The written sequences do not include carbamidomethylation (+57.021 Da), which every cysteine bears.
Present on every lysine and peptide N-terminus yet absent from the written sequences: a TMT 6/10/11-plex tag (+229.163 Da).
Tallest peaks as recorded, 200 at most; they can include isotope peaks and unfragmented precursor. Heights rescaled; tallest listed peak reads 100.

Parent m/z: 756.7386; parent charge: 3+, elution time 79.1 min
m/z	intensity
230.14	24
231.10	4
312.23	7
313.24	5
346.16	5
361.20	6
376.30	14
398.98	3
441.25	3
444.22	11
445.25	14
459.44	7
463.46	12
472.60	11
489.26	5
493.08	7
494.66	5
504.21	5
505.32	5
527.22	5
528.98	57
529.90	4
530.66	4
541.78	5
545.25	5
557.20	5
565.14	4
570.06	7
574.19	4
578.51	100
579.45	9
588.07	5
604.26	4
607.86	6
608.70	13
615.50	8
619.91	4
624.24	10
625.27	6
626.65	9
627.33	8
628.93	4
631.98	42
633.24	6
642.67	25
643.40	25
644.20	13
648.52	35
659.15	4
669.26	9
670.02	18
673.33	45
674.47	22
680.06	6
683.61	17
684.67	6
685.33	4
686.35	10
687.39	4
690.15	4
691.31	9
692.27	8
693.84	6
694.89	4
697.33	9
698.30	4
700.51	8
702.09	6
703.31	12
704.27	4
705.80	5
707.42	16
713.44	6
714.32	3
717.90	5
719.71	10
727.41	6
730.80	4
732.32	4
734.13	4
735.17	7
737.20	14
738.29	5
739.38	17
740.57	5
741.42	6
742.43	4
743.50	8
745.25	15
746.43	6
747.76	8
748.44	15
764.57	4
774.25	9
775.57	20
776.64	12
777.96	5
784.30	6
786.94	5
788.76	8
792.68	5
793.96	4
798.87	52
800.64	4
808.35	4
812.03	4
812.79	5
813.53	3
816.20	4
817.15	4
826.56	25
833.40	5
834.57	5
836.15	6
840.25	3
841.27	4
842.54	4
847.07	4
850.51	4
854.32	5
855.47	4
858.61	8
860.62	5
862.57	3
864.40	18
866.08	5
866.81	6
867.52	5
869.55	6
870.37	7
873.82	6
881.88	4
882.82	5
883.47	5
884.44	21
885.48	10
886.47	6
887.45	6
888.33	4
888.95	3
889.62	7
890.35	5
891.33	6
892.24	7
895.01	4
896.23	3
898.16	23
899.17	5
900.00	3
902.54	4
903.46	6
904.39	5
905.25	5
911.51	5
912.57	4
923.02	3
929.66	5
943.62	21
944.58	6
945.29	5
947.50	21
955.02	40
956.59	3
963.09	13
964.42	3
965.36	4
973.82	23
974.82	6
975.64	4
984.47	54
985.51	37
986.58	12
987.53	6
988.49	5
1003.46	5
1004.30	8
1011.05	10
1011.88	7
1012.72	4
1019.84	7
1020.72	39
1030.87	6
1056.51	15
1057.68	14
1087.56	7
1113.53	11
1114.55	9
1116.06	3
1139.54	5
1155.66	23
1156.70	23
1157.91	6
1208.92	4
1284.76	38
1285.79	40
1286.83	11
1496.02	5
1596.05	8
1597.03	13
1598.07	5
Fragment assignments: 230.14: y2 +PN, 361.20: y3 +M, 489.26: y5 +GA, 673.33: y7 +PS, 774.25: y8 +T, 984.47: y10 +PL, 1113.53: y11 +E, 713.44: b4, 943.62: b6 +TE, 1056.51: b7 +L, 528.98: b7^2+, 1155.66: b8 +V, 578.51: b8^2+, 1284.76: b9 +E, 691.31: b10^2+ +P, 1596.05: b12 +LT, 798.87: b12^2+, 955.02: b16^2+, 1011.05: b17-H2O^2+, 674.47: y7 13C, 944.58: b6 13C, 985.51: y10 13C, 1114.55: y11 13C
Best hit: LLQETELVEPLTPSGAMPN, 90%
Theoretical neutral mass: 2267.1922 Da | Error: +0.8 ppm | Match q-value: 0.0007 | Taxon: Homo sapiens | Measured neutral mass: 2267.194 Da

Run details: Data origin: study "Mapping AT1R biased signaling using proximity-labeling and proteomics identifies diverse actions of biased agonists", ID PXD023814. Material from Homo sapiens was analysed. The study maps proteins near the angiotensin II type 1 receptor (AT1R) after stimulation with six ligands of different bias (full agonist, partial agonist, G protein-biased and beta-arrestin-biased agonists) at 90 s, 10 min and 60 min, using APEX peroxidase proximity labeling in receptor-overexpressing cells. Biotinylated proteins were enriched and quantified by multiplexed TMT proteomics, with four independent experiments per time point. The sample: material: cells (streptavidin-enriched proximity-labeled proteins); genotype: doxycycline-inducible AT1R-APEX overexpression; extract: biotin-streptavidin enrichment; method: TMT multiplexed labeling, Orbitrap. Protease for the digest: trypsin. Dissociation method: CID. MS2 resolution: low (0.5 m/z tolerance).